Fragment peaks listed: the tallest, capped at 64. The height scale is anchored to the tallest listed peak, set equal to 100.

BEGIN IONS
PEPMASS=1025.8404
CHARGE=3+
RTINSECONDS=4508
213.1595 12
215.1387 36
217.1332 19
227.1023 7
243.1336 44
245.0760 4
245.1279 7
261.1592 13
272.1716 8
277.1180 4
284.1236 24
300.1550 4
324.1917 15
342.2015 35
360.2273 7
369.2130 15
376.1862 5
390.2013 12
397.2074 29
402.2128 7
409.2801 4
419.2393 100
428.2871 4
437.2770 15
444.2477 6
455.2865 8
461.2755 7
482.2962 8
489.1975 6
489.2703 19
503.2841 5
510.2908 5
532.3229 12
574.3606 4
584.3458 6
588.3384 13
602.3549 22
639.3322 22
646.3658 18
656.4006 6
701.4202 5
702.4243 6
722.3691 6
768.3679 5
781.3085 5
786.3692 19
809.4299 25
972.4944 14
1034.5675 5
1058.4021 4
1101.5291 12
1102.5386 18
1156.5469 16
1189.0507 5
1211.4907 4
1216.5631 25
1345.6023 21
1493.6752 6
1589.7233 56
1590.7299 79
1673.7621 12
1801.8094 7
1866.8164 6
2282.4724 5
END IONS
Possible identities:
1) ELVLFVPEGLLEM(+15.99)PFEDEYYNIPFR 99%
PTMs: oxidation on M13 | Elemental formula: C146H211N29O42S | Monoisotopic mass: 3074.4987 Da | Backbone bonds with an ion: 14 of 24 | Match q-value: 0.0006 | Precursor neutral mass: 3074.499 Da | Residues whose order the peaks leave open: E1-L2, P7-M13, P14-F15, P23-R25
Matched peaks: 213.1595 [internal LV] | 215.1387 [a2] | 217.1332 [internal PF-CO] | 227.1023 [internal PE] | 243.1336 [b2] | 245.0760 [internal ED] | 245.1279 [internal PF] | 261.1592 [internal LF] | 277.1180 [internal FE] | 284.1236 [internal PEG] | 300.1550 [internal EGL] | 324.1917 [b3-H2O] | 342.2015 [b3] | 360.2273 [internal VLF] | 397.2074 [internal PEGL] | 402.2128 [y3-NH3] | 419.2393 [y3] | 437.2770 [b4-H2O] | 455.2865 [b4] | 489.1975 [internal PFED] | 510.2908 [internal PEGLL] | 532.3229 [y4] | 574.3606 [a5] | 584.3458 [b5-H2O] | 602.3549 [b5] | 639.3322 [internal PEGLLE] | 646.3658 [y5] | 701.4202 [b6] | 809.4299 [y6] | 972.4944 [y7] | 1101.5291 [y8] | 1216.5631 [y9] | 1345.6023 [y10] | 1589.7233 [y12] | 1590.7299 [y12+i] | 1801.8094 [y14-CH4SO]

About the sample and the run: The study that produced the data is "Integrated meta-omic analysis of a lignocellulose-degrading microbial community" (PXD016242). Sample conditions: organism: SEM1b microbial consortium (Ruminiclostridium thermocellum, Coprothermobacter proteolyticus, Methanothermobacter thermautotrophicus and others); material: cells from culture; medium: spruce cellulose medium; time: 13 h. The proteins were cleaved with trypsin. Measured on Q Exactive (HCD).